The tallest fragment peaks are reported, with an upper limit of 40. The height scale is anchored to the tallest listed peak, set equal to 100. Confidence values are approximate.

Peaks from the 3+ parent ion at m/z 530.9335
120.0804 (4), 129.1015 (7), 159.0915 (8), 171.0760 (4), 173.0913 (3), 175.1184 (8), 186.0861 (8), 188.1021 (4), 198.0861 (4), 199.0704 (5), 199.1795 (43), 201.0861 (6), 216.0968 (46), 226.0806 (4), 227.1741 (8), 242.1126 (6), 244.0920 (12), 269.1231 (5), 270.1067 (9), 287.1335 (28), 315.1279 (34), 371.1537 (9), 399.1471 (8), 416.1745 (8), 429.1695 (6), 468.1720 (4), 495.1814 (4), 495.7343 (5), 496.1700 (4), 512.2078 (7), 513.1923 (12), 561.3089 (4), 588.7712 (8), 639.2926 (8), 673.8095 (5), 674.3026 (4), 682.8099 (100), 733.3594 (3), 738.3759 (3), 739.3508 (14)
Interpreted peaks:
175.1184: y1 +R
561.3089: y4 +ETR
733.3594: y6 +GD
495.7343: y8++ +QE
588.7712: y9++ +W
639.2926: y10++ +T
682.8099: y11++ +S
739.3508: y12++ +I
227.1741: b2 +LI
673.8095: y11-H2O++
674.3026: y11-NH3++
199.1795: a2
315.1279: int. QEG
159.0915: immonium W
Candidates:
  LISTWQEGDETRR [99%]
Chemical formula: C67H107N21O24
Calculated mass: 1589.7798 Da
Matched intensity: 53%
Bonds covered: 8 of 12
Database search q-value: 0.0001
Order taken from the database: Q6-E7, G8-D9, E10-R12

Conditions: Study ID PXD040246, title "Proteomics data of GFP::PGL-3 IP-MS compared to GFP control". Material from Caenorhabditis elegans was analysed. Recorded for this sample: material: embryos; treatment: heat stress (26 °C); extract: GFP-Trap immunoprecipitation. The peptides come from proteins digested with trypsin. Peptides were fragmented with HCD and the spectra were recorded on Orbitrap Exploris 480.